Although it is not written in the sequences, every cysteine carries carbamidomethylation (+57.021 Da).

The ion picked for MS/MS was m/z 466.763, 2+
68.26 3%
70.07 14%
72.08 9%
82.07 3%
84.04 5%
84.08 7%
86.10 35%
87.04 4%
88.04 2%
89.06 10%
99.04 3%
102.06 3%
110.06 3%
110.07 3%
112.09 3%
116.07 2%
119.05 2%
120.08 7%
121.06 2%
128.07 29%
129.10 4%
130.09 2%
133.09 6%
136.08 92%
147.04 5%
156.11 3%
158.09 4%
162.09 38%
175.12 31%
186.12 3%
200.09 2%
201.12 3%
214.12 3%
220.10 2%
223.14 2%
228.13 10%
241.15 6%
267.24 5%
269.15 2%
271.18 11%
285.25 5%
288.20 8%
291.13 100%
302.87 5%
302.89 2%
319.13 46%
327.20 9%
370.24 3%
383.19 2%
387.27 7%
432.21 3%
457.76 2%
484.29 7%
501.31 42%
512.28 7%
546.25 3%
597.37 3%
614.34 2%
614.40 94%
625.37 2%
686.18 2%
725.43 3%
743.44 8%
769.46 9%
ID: [Delta:H(2)C(2)]-YEINVLR
P(correct): 85%
Calculated monoisotopic mass: 931.5127 Da
Explained intensity: 77%
Bonds covered: 6 of 6
Protein: Troponin T, cardiac muscle (Tnnt2, P50752)
Protein positions: 272-278
Species: Mus musculus
Measured neutral mass: 931.511 Da
Marked peaks:
68.26 3% ?
70.07 14% ?
72.08 9% imm. V
82.07 3% ?
84.04 5% imm. E-H2O
84.08 7% ?
86.10 35% imm. L/I
87.04 4% ?
88.04 2% ?
89.06 10% ?
99.04 3% ?
102.06 3% imm. E
110.06 3% ?
110.07 3% ?
112.09 3% imm. R-NH3
116.07 2% ?
119.05 2% ?
120.08 7% ?
121.06 2% ?
128.07 29% ?
129.10 4% ?
130.09 2% ?
133.09 6% ?
136.08 92% imm. Y
147.04 5% ?
156.11 3% ?
158.09 4% y(1)-NH3
162.09 38% a(1)
175.12 31% y(1)
186.12 3% int NV-CO
200.09 2% ?
201.12 3% ?
214.12 3% int NV
220.10 2% ?
223.14 2% ?
228.13 10% int IN
241.15 6% ?
267.24 5% ?
269.15 2% ?
271.18 11% y(2)-NH3
285.25 5% ?
288.20 8% y(2)
291.13 100% a(2)
302.87 5% ?
302.89 2% ?
319.13 46% b(2)
327.20 9% int INV
370.24 3% y(3)-NH3
383.19 2% ?
387.27 7% y(3)
432.21 3% b(3)
457.76 2% prec-H2O++
484.29 7% y(4)-NH3
501.31 42% y(4)
512.28 7% ?
546.25 3% b(4)
597.37 3% y(5)-NH3
614.34 2% ?
614.40 94% y(5)
625.37 2% ?
686.18 2% ?
725.43 3% y(6)-H2O
743.44 8% y(6)
769.46 9% ?

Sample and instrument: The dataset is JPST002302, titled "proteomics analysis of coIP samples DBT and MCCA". Organism of origin: Mus musculus. Experimental condition: genotype: wild type; treatment: anti-MCCA antibody pull-down. Digested with trypsin. The spectra come from Q Exactive, and fragmentation was by HCD.